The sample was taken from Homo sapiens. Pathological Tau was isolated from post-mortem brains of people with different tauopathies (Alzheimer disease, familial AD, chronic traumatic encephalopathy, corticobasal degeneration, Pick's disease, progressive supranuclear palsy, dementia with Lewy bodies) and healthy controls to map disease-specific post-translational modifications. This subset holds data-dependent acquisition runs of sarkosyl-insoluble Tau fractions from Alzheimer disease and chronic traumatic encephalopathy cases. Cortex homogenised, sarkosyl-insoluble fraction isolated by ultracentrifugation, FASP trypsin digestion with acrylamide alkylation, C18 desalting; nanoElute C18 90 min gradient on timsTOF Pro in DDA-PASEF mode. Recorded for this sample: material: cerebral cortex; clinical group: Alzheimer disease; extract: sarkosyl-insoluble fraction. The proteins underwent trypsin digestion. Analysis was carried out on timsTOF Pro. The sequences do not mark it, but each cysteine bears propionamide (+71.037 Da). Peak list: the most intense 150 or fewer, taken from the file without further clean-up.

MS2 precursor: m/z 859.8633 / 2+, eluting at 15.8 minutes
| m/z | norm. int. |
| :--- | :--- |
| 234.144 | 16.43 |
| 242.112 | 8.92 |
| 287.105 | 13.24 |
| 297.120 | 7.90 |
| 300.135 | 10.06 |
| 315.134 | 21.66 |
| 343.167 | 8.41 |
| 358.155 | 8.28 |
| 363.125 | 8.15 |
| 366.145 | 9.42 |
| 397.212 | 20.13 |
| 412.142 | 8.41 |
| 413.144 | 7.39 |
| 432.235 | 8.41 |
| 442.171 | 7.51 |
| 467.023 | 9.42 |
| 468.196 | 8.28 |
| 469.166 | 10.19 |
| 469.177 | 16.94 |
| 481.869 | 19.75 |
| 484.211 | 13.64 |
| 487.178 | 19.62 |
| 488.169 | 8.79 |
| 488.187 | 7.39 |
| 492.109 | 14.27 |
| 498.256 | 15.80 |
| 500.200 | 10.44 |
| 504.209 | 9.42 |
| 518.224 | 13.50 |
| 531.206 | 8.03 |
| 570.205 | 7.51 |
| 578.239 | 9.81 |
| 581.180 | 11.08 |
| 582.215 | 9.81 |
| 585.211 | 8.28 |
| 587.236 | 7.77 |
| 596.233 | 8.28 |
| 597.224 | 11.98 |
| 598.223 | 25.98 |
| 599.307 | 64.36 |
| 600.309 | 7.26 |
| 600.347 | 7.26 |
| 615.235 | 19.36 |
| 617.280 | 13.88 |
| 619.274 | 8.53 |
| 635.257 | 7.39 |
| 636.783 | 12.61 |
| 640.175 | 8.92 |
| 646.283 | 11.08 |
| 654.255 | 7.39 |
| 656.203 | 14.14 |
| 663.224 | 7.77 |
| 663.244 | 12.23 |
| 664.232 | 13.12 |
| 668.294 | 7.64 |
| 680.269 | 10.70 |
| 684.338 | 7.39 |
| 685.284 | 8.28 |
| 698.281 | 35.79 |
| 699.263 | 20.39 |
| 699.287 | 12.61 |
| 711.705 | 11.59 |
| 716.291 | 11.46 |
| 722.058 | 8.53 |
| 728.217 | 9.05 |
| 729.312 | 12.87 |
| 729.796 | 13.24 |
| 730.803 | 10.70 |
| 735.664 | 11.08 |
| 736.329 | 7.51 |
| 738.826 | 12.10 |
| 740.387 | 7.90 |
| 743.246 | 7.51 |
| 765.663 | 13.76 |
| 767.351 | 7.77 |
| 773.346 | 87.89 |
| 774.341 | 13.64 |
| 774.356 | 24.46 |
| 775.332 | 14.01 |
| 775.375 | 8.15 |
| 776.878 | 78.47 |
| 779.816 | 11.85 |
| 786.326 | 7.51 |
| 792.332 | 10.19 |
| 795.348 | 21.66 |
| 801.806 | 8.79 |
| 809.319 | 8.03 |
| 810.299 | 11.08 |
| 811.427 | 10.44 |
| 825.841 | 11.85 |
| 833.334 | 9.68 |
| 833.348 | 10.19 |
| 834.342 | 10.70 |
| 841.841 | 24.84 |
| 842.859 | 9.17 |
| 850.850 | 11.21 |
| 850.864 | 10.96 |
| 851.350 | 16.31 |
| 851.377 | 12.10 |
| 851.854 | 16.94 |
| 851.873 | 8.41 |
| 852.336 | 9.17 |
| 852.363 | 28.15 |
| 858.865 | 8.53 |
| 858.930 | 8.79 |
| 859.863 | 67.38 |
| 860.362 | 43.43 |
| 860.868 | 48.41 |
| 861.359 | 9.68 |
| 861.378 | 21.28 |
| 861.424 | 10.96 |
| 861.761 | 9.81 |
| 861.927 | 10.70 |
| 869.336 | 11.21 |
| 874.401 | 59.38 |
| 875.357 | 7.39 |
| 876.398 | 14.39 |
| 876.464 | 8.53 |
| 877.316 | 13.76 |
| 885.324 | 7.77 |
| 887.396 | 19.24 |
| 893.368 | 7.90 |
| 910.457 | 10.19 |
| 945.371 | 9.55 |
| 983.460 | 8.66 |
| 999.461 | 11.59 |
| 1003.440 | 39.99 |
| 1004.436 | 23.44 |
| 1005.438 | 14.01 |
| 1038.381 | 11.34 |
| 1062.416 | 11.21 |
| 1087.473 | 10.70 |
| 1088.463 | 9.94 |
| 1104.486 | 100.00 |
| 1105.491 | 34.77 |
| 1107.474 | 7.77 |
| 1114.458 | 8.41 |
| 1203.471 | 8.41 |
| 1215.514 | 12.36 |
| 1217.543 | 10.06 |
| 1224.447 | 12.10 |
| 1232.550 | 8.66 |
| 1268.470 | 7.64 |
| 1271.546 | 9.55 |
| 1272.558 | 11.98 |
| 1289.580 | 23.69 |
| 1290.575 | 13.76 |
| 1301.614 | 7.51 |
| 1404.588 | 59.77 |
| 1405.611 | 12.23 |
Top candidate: ENADGQTETCTTYSK
Est. probability: 99%
Not ruled out: nothing close
Molecular formula: C68H107N19O31S; Calculated mass: 1717.7101 Da; Error: +1.1 ppm; Share of listed intensity explained: 51%; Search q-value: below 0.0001; Organism: Homo sapiens; Neutral mass: 1717.712 Da
Peak identities: 234.144 -> y2 +SK, 397.212 -> y3 +Y, 498.256 -> y4 +T, 599.307 -> y5 +T, 773.346 -> y6 +C, 874.401 -> y7 +T, 1003.440 -> y8 +E, 1104.486 -> y9 +T, 1232.550 -> y10 +Q, 1289.580 -> y11 +G, 1404.588 -> y12 +D, 795.348 -> y14^2+ +NA, 315.134 -> b3 +ENA, 487.178 -> b5 +DG, 615.235 -> b6 +Q, 716.291 -> b7 +T, 1087.473 -> y9-NH3, 1215.514 -> y10-NH3, 1271.546 -> y11-H2O, 1272.558 -> y11-NH3, 636.783 -> y11-NH3^2+, 729.312 -> y13-H2O^2+, 729.796 -> y13-NH3^2+, 786.326 -> y14-H2O^2+, 297.120 -> b3-H2O, 412.142 -> b4-H2O, 469.166 -> b5-H2O, 597.224 -> b6-H2O, 598.223 -> b6-NH3, 698.281 -> b7-H2O, 699.263 -> b7-NH3, 1203.471 -> b11-H2O, 850.864 -> prec-H2O^2+, 851.350 -> prec-NH3^2+, 859.863 -> prec^2+, 600.309 -> y5 isotope, 699.287 -> b7-H2O isotope, 774.356 -> y6 isotope, 851.854 -> prec-NH3^2+ isotope, 852.363 -> prec-NH3^2+ 2nd isotope, 860.362 -> prec^2+ isotope, 860.868 -> prec^2+ 2nd isotope, 1004.436 -> y8 isotope, 1005.438 -> y8 2nd isotope, 1105.491 -> y9 isotope, 1290.575 -> y11 isotope